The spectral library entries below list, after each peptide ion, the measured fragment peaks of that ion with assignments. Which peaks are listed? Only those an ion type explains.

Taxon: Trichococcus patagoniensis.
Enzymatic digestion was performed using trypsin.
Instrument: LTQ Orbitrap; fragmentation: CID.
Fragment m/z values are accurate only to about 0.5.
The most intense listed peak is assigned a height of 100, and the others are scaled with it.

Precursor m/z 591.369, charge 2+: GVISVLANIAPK
562.97 5 y11^2
726.30 14 y7
825.27 4 y8
920.20 40 b10-H2O
938.27 100 b10
Estimated probability: 95%

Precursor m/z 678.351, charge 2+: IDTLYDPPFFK
329.80 13 b3
415.07 5 a4
588.26 16 b5-H2O
634.98 80 y5
669.12 85 precursor-H2O^2
703.16 20 b6-H2O
721.17 77 b6
750.29 32 y6
913.18 100 y7
1026.34 16 y8
1127.40 33 y9
Estimated probability: 99%

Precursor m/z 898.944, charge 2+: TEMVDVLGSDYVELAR
460.83 13 b4
674.91 6 b6
733.15 15 y6-NH3
760.31 8 a7
770.29 27 b7-H2O
788.20 42 b7
839.48 5 y15-H2O^2
845.12 15 b8
865.38 7 y7
952.48 33 y8
1009.32 100 y9
1122.38 20 y10
1210.22 8 b11
1221.64 8 y11
1435.59 13 y13
1551.38 12 b14
Estimated probability: 99%